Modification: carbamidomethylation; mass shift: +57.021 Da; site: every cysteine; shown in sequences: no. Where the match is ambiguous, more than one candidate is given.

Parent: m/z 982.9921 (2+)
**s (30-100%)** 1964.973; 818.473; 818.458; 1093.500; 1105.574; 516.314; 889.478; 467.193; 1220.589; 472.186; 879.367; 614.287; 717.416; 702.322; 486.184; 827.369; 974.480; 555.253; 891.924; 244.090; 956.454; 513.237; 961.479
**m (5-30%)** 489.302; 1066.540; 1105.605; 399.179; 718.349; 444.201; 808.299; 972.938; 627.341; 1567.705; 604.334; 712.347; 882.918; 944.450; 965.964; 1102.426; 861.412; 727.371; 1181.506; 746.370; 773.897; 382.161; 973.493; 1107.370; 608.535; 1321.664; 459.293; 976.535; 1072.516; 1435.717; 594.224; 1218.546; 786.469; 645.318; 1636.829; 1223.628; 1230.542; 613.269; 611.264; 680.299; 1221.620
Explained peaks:
y4+: 489.302
y5+: 604.334
y6+: 717.416
y7+: 818.458
y9+: 976.535
y10+: 1105.574
y11+: 1220.589
y12+: 1321.664
y13+: 1435.717
y13++: 718.349
y16++: 882.918
b7-H2O+: 727.371
b12-H2O+: 1230.542
parent-NH3++: 974.480
parent+: 1964.973
Candidate sequences:
* TVESLNTDESATLDLTQK 99%
PTMs: none
Molecular formula: C81H137N21O35
Precursor error: +5.6 ppm
Explained intensity: 28%
Bond coverage: 10 of 17
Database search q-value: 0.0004
Observed mass: 1963.970 Da
Stretches of unproven order: T1-V2, E3-L5, S10-A11, L15-K18

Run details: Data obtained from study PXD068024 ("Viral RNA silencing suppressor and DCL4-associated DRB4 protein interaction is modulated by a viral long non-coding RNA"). In terms of species, the sample is from Nicotiana benthamiana. Sample conditions: material: leaf; treatment: TurboID-EYFP-p14 (bait); extract: streptavidin enrichment of biotinylated proteins; dose: 200 µM biotin; time: 40 h post-infiltration plus 6 h biotin; method: timsTOF Pro 2, DDA. Protease for the digest: trypsin.